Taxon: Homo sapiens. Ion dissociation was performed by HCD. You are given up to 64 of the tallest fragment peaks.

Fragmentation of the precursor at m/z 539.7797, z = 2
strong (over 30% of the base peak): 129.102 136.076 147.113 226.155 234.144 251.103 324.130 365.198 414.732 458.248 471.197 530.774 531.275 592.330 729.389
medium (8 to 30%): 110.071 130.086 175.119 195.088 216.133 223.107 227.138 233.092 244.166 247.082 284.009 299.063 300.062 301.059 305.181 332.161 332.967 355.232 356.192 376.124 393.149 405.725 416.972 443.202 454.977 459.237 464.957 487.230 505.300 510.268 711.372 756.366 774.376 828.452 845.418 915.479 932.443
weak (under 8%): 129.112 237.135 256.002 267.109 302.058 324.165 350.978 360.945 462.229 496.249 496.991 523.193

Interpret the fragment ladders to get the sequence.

At charge 2+, a precursor m/z of 539.7797 gives a neutral mass of 1077.545 Da.

y fragments, read from the C-terminus, starting with one water and one proton (19.018):
y1 147.113: +128.095 = K
y2 234.144: +87.031 = S
y3 305.181: +71.037 = A
y5 505.300: +200.119 = a gap that could be L/I + S, or T + V
y6 592.330: +87.030 = S
y7 729.389: +137.059 = H
y8 828.452: +99.063 = V
Difference between MH+ and the last y ion: 250.10 = a gap that could be S + Y

b ladder (N-terminus first), start = proton (1.007):
b2 251.103: +250.096 = a gap that could be S + Y
b4 487.230: +236.127 = a gap that could be H + V
b? 774.376: +287.146 = a gap that could be M + R, or T + W
b? 845.418: +71.042 = A
b? 932.443: +87.025 = S
Delta mass, final b ion to full peptide (MH+ minus water): 128.10 = K

These steps get as far as [250.096]VHS[200.119]ASK, leaving the gaps open.

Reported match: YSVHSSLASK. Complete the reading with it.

250.096 = YS (calculated 250.095)
200.119 = SL (calculated 200.116)
The whole peptide comes to 1077.545 Da, against 1077.545 measured.

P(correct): 0.99
What each peak is: imm. H (110.071), y1-18 (129.102), y1-17 (130.086), imm. Y (136.076), y1 (147.113), y2-18 (216.133), a2 (223.107), b2-18 (233.092), y2 (234.144), int. VH (237.135), b2 (251.103), y3 (305.181), int. SVH (324.165), b3-18 (332.161), y7-18^2 (356.192), y7^2 (365.198), y8-18^2 (405.725), y8^2 (414.732), y9^2 (458.248), a4 (459.237), b4 (487.230), y5 (505.300), p-18^2 (530.774), p-18^2 M+1 (531.275), y6 (592.330), y7-18 (711.372), y7 (729.389), b7-18 (756.366), b7 (774.376), y8 (828.452), b8 (845.418), b9 (932.443)